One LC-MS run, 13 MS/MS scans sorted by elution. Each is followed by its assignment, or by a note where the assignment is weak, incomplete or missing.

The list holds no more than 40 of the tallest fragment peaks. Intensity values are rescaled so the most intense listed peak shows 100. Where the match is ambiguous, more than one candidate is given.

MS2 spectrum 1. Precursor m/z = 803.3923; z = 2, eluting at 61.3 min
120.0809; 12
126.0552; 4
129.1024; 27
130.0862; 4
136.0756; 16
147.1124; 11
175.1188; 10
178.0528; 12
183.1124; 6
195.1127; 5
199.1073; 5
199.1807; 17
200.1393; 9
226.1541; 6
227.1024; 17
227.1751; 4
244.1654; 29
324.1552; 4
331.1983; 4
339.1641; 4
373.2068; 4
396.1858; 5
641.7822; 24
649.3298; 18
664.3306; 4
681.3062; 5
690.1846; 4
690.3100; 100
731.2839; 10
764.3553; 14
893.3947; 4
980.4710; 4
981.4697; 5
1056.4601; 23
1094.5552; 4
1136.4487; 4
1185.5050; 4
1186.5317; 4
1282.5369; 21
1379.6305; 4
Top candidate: LLPPEYEN[Deamidated]GFNSPK
Probability: 99%
Precursor mass error: -1.4 ppm | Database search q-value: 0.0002 | Neutral mass: 1604.770 Da
Fragment assignments: 120.0809 (F immonium) | 129.1024 (y_1-H2O) | 130.0862 (y_1-NH3) | 136.0756 (Y immonium) | 147.1124 (y_1) | 195.1127 (internal-PP) | 199.1073 (internal-PE-CO) | 199.1807 (a_2) | 226.1541 (y_2-H2O) | 227.1024 (internal-PE) | 227.1751 (b_2) | 244.1654 (y_2) | 324.1552 (internal-PPE) | 331.1983 (y_3) | 641.7822 (y_11++) | 649.3298 (y_6) | 681.3062 (y_12-H2O++) | 690.3100 (y_12++) | 731.2839 (internal-PPEYEN[Deamidated]) | 764.3553 (y_7) | 893.3947 (y_8) | 1056.4601 (y_9) | 1185.5050 (y_10)

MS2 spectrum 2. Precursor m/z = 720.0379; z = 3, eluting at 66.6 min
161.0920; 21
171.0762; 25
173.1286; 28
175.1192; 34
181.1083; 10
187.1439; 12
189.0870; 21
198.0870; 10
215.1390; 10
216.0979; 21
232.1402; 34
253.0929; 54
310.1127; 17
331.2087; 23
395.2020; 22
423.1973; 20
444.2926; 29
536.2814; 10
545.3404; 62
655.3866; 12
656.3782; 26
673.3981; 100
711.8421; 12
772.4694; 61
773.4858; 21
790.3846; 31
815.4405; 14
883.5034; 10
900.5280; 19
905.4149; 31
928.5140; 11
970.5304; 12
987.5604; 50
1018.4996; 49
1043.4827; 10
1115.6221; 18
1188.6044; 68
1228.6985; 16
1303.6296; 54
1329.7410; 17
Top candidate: no peptide assigned
Neutral mass: 2157.092 Da

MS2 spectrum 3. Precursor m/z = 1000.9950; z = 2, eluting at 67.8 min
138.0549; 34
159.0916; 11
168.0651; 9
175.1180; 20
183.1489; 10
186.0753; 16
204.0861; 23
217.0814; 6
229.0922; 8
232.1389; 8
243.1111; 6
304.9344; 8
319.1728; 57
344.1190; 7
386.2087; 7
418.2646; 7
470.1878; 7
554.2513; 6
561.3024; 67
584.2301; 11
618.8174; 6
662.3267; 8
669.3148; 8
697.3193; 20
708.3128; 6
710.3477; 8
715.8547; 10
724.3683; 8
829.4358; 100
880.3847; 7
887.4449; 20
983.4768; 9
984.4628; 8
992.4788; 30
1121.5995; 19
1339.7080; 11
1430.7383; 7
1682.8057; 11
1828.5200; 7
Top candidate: NNDPIPNN[Deamidated]GRFTILDSGR
Probability: 90%
Precursor mass error: +2.1 ppm | Protein match: Peroxidasin (DPMN_039541, A0A9D4CW58) | Neutral mass: 1999.975 Da
Fragment assignments: 175.1180 (y_1) | 229.0922 (b_2) | 232.1389 (y_2) | 319.1728 (y_3) | 344.1190 (b_3) | 554.2513 (b_5) | 561.3024 (y_10++) | 618.8174 (y_11++) | 715.8547 (y_13-NH3++) | 724.3683 (y_13++) | 829.4358 (y_15++) | 880.3847 (b_8) | 992.4788 (parent-NH3++) | 1121.5995 (y_10) | 1682.8057 (b_15)

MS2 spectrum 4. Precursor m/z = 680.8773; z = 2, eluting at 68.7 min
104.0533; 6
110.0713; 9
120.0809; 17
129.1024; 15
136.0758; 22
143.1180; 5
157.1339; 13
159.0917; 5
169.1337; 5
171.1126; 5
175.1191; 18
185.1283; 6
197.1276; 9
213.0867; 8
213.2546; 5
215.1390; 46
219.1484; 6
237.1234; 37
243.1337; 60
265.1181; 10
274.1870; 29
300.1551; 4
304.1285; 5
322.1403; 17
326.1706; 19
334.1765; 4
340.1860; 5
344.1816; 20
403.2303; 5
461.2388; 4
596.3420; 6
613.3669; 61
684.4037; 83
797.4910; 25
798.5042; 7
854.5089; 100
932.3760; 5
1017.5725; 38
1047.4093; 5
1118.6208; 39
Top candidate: no peptide assigned
Neutral mass: 1359.740 Da

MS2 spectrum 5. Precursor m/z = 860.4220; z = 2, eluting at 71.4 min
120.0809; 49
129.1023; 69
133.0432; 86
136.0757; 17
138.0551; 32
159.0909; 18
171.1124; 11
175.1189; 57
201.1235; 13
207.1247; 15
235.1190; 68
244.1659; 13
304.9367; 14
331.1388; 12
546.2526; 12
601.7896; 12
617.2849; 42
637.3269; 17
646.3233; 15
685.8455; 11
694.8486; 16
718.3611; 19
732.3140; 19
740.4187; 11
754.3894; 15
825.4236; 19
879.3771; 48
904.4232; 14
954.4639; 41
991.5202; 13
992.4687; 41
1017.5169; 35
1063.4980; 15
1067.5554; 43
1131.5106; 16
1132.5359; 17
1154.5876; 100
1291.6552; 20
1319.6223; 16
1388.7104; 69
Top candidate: GLC[Carbamidomethyl]PHSIEAALTYMR selected as M+1
Probability: 99%
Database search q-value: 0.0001 | Protein match: MACPF domain-containing protein (DPMN_076564, A0A9D3YNB1) | Neutral mass: 1718.829 Da (M+1 peak)
Fragment assignments: 133.0432 (C(cam) immonium) | 136.0757 (Y immonium) | 171.1124 (b_2) | 175.1189 (y_1) | 331.1388 (b_3) | 637.3269 (y_11-H2O++) | 646.3233 (y_11++) | 685.8455 (y_12-H2O++) | 694.8486 (y_12++) | 754.3894 (y_6) | 825.4236 (y_7) | 954.4639 (y_8) | 1067.5554 (y_9) | 1154.5876 (y_10) | 1291.6552 (y_11) | 1388.7104 (y_12)

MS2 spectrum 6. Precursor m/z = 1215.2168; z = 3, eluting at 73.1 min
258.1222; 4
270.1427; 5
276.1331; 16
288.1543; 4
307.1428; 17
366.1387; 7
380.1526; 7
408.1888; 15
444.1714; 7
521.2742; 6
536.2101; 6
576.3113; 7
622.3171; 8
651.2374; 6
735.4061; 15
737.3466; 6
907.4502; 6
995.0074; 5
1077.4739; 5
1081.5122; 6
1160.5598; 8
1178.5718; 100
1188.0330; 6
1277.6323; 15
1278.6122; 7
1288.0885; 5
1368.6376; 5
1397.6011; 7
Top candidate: QFYDDGETISITDRNC[Carbamidomethyl]ETGYVPSSGDITLTC[Carbamidomethyl]K selected as M+1
Probability: 80%
Could also be: QFYDDGETISITDRN[Deamidated]C[Carbamidomethyl]ETGYVPSSGDITLTC[Carbamidomethyl]K 10%
The 1 Da shift has two readings: isotope or deamidation.
Protein match: Sushi domain-containing protein (DPMN_121867, A0A9D4GQV9) | Neutral mass: 3642.629 Da (M+1 peak)
Fragment assignments (top candidate): 258.1222 (b_2-H2O) | 276.1331 (b_2) | 307.1428 (y_2) | 408.1888 (y_3) | 444.1714 (internal-PSSGD) | 521.2742 (y_4) | 536.2101 (b_4-H2O) | 622.3171 (y_5) | 651.2374 (b_5-H2O) | 735.4061 (y_6) | 907.4502 (y_8) | 1081.5122 (y_10) | 1160.5598 (y_11-H2O) | 1178.5718 (y_11) | 1277.6323 (y_12)

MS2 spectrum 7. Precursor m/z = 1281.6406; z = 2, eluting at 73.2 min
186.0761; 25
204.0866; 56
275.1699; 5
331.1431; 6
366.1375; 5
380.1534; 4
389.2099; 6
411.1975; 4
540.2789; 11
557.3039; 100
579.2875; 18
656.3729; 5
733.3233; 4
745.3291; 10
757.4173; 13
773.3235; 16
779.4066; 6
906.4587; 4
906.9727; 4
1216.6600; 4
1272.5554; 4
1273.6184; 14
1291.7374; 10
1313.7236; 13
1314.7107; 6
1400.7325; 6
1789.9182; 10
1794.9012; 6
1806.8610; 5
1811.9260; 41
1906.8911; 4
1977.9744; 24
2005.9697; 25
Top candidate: no confident match
Neutral mass: 2561.267 Da

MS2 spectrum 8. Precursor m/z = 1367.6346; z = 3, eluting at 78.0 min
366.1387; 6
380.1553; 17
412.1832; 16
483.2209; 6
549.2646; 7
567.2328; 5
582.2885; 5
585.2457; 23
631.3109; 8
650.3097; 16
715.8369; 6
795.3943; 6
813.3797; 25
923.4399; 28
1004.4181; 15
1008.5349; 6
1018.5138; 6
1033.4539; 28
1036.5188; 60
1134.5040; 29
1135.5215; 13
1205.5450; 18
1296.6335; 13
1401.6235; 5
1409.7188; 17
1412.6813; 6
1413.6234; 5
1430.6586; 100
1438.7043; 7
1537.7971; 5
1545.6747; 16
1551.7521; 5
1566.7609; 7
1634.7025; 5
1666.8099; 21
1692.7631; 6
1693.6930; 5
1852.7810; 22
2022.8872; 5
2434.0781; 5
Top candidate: HMTSQPLQLPYIQEPQGEAVC[Carbamidomethyl]FDPQATGYYTTSEGR selected as M+1
Probability: 99%
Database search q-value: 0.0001 | Protein match: Uncharacterized protein (DPMN_098192, A0A9D4LBL9) | Neutral mass: 4099.882 Da (M+1 peak)
Fragment assignments: 412.1832 (internal-EPQG) | 483.2209 (internal-QEPQ) | 549.2646 (y_5) | 567.2328 (b_5-H2O) | 582.2885 (internal-PQGEAV) | 585.2457 (b_5) | 631.3109 (internal-PYIQE) | 650.3097 (y_6) | 715.8369 (y_13++) | 795.3943 (b_7) | 813.3797 (y_7) | 923.4399 (b_8) | 1008.5349 (a_9) | 1018.5138 (b_9-H2O) | 1033.4539 (y_9) | 1036.5188 (b_9) | 1134.5040 (y_10) | 1205.5450 (y_11) | 1296.6335 (b_11) | 1409.7188 (b_12) | 1413.6234 (y_13-NH3) | 1430.6586 (y_13) | 1537.7971 (b_13) | 1545.6747 (y_14) | 1666.8099 (b_14) | 1692.7631 (y_15) | 1852.7810 (y_16) | 2022.8872 (y_18) | 2434.0781 (y_22)

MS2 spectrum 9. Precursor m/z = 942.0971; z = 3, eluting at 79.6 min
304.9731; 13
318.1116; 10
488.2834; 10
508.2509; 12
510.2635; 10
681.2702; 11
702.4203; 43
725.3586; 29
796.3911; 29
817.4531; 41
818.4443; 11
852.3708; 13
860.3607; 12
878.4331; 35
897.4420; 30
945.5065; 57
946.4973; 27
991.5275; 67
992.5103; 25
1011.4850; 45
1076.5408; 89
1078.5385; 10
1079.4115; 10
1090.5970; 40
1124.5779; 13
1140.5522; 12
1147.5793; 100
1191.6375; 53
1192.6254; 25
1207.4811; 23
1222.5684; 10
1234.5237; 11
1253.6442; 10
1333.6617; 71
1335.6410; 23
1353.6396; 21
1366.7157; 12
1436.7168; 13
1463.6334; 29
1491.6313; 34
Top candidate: ANDTNYGLAAAC[Carbamidomethyl]FTNDLNTANTFTSR selected as M+1
Probability: 85%
Could also be: other 15%
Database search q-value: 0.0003 | Neutral mass: 2823.269 Da (M+1 peak)
Fragment assignments: 510.2635 (y_4) | 725.3586 (y_6) | 796.3911 (y_7) | 897.4420 (y_8) | 1011.4850 (y_9) | 1124.5779 (y_10) | 1222.5684 (y_11-NH3) | 1335.6410 (y_12-H2O) | 1353.6396 (y_12)

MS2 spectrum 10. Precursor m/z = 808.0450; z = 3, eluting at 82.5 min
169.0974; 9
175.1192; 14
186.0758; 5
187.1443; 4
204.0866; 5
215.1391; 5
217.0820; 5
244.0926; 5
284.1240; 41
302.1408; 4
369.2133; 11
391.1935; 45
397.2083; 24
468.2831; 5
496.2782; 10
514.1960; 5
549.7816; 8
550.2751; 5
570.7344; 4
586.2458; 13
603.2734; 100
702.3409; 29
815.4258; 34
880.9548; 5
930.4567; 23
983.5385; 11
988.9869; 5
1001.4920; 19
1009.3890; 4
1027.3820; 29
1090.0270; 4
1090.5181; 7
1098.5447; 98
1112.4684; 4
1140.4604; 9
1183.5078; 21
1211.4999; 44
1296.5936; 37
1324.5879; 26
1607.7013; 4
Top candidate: GGESDSETIELALPADLVPDSER and a sodium ion in place of a proton (+21.982 Da), position not fixed by the fragments
Probability: 90%
Protein match: Uncharacterized protein (DPMN_108189, A0A9D4QKP6) | Neutral mass: 2421.113 Da
Fragment assignments: 169.0974 (internal-PA) | 175.1192 (y_1) | 187.1443 (internal-TI-CO) | 215.1391 (internal-TI) | 217.0820 (internal-ES) | 244.0926 (b_3) | 284.1240 (internal-PAD) | 302.1408 (y_5++) | 391.1935 (y_3) | 397.2083 (internal-LPAD) | 496.2782 (internal-PADLV) | 549.7816 (y_10++) | 586.2458 (y_5-NH3) | 603.2734 (y_5) | 702.3409 (y_6) | 815.4258 (y_7) | 930.4567 (y_8) | 988.9869 (y_18++) | 1001.4920 (y_9) | 1027.3820 (b_10) | 1090.0270 (y_20++) | 1098.5447 (y_10) | 1112.4684 (a_11) | 1140.4604 (b_11) | 1183.5078 (a_12) | 1211.4999 (b_12) | 1296.5936 (a_13) | 1324.5879 (b_13) | 1607.7013 (b_16)

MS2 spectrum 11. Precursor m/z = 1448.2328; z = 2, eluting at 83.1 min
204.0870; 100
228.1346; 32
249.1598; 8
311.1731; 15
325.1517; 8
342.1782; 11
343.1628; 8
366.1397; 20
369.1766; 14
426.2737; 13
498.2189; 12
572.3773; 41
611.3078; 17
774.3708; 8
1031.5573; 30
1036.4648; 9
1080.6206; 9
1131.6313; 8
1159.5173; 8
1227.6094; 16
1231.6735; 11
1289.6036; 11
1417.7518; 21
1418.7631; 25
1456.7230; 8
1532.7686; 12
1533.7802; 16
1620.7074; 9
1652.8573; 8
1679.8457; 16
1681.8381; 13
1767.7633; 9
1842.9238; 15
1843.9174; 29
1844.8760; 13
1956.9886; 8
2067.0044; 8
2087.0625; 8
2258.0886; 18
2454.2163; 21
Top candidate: GAVVNPVGDEIYFDWTVGC[Carbamidomethyl]ELPSLKK selected as M+2
Probability: 90%
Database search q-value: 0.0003 | Protein match: Uncharacterized protein (DPMN_141142, A0A9D4JJM3) | Neutral mass: 2894.451 Da (M+2 peak)
Fragment assignments: 228.1346 (b_3) | 311.1731 (internal-VNP) | 369.1766 (internal-PVGD) | 426.2737 (internal-PSLK) | 498.2189 (internal-PVGDE) | 572.3773 (y_5) | 611.3078 (internal-PVGDEI) | 1031.5573 (y_9) | 1231.6735 (y_11) | 1417.7518 (y_12) | 1418.7631 (y_12 M+1) | 1532.7686 (y_13) | 1533.7802 (y_13 M+1) | 1679.8457 (y_14) | 1842.9238 (y_15) | 1843.9174 (y_15 M+1) | 1844.8760 (b_17-H2O)

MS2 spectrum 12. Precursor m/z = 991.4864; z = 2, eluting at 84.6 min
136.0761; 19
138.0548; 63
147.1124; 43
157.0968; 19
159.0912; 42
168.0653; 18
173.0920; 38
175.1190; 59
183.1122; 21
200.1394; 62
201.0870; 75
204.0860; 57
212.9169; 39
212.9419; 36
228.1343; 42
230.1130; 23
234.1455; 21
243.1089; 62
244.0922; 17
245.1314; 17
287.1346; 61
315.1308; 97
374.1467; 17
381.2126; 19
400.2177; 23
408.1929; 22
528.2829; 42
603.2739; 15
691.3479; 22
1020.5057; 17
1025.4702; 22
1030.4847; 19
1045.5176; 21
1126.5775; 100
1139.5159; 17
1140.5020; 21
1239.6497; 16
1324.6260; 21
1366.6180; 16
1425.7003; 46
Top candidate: AENIQTALDGEFYFFSK selected as M+2
Probability: 90%
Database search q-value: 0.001 | Protein match: Peptidase S9 prolyl oligopeptidase catalytic domain-containing protein (DPMN_096337, A0A9D4R4M7) | Neutral mass: 1980.958 Da (M+2 peak)
Fragment assignments: 136.0761 (Y immonium) | 147.1124 (y_1) | 173.0920 (a_2) | 201.0870 (b_2) | 234.1455 (y_2) | 287.1346 (a_3) | 315.1308 (b_3) | 381.2126 (y_3) | 528.2829 (y_4) | 691.3479 (y_5) | 1139.5159 (y_9)

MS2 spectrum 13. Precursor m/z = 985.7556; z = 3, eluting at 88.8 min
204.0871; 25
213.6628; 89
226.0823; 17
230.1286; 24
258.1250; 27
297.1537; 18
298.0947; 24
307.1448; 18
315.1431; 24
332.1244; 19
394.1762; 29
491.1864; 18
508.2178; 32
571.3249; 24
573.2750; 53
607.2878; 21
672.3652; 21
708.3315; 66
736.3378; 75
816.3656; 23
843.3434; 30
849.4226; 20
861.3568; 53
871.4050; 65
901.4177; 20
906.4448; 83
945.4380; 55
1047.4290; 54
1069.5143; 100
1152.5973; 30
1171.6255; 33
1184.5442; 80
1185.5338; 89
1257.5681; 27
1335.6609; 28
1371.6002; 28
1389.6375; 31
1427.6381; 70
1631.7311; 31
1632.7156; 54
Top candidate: C[Carbamidomethyl]HEGYTLWFENEMDASLYTVNSC[Carbamidomethyl]K selected as M+1
Probability: 90%
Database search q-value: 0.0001 | Neutral mass: 2954.245 Da (M+1 peak)
Fragment assignments: 298.0947 (b_2) | 307.1448 (y_2) | 394.1762 (y_3) | 491.1864 (y_4-NH3) | 508.2178 (y_4) | 607.2878 (y_5) | 708.3315 (y_6) | 816.3656 (y_14++) | 843.3434 (b_7-H2O) | 861.3568 (b_7) | 871.4050 (y_7) | 1047.4290 (b_8) | 1257.5681 (y_11) | 1371.6002 (y_12-NH3) | 1631.7311 (y_14)

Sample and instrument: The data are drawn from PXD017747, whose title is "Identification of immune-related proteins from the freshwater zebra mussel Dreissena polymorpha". The sample analysed here came from Dreissena polymorpha. enzyme=trypsin. Which instrument? Q Exactive HF.